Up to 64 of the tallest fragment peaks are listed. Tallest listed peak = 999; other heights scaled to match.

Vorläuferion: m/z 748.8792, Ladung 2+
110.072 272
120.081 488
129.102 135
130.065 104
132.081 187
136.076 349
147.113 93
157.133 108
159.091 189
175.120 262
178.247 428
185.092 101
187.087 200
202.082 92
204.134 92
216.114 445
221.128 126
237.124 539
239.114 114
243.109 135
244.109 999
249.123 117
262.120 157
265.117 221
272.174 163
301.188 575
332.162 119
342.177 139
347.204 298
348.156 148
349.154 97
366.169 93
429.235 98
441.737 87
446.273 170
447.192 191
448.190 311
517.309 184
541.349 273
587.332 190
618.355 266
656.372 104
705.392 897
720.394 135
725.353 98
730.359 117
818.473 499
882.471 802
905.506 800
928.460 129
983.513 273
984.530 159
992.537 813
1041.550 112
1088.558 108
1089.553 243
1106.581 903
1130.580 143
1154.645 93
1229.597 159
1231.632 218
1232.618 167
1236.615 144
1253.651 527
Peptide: GWFNSSLSTAVATR
Confidence in the match: high
Elemental formula: C66H101N19O21 | Bond coverage: 11 of 13 | Order not shown by the fragments: G1-W2, A12-T13
Peaks accounted for:
110.072 272 [unknown]
120.081 488 [F immonium]
129.102 135 [unknown]
130.065 104 [unknown]
132.081 187 [unknown]
136.076 349 [unknown]
147.113 93 [unknown]
157.133 108 [unknown]
159.091 189 [W immonium]
175.120 262 [y1]
178.247 428 [unknown]
185.092 101 [unknown]
187.087 200 [unknown]
202.082 92 [int(NS)]
204.134 92 [unknown]
216.114 445 [a2]
221.128 126 [unknown]
237.124 539 [unknown]
239.114 114 [unknown]
243.109 135 [unknown]
244.109 999 [b2]
249.123 117 [unknown]
262.120 157 [int(FN)]
265.117 221 [unknown]
272.174 163 [unknown]
301.188 575 [unknown]
332.162 119 [unknown]
342.177 139 [unknown]
347.204 298 [y3]
348.156 148 [unknown]
349.154 97 [unknown]
366.169 93 [unknown]
429.235 98 [unknown]
441.737 87 [unknown]
446.273 170 [y4]
447.192 191 [unknown]
448.190 311 [unknown]
517.309 184 [y5]
541.349 273 [unknown]
587.332 190 [unknown]
618.355 266 [y6]
656.372 104 [unknown]
705.392 897 [y7]
720.394 135 [unknown]
725.353 98 [unknown]
730.359 117 [unknown]
818.473 499 [y8]
882.471 802 [unknown]
905.506 800 [y9]
928.460 129 [unknown]
983.513 273 [unknown]
984.530 159 [unknown]
992.537 813 [y10]
1041.550 112 [unknown]
1088.558 108 [unknown]
1089.553 243 [y11-NH3]
1106.581 903 [y11]
1130.580 143 [unknown]
1154.645 93 [unknown]
1229.597 159 [unknown]
1231.632 218 [unknown]
1232.618 167 [unknown]
1236.615 144 [y12-NH3]
1253.651 527 [y12]
Apparently also in the isolation window: TYTFTPEDVGLPR, charge 2, m/z 748.38; its peaks: b2 265.117, y2 272.174, b3 366.169, y5 541.349, y6 656.372, y8 882.471, y9 983.513, y10 1130.580, y11 1231.632

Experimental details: The sample material stems from Moorella thermoacetica ATCC 39073. The sample: strain: ATCC 39073. Digestion: trypsin. Note that the data were acquired on Orbitrap Fusion Lumos with HCD fragmentation.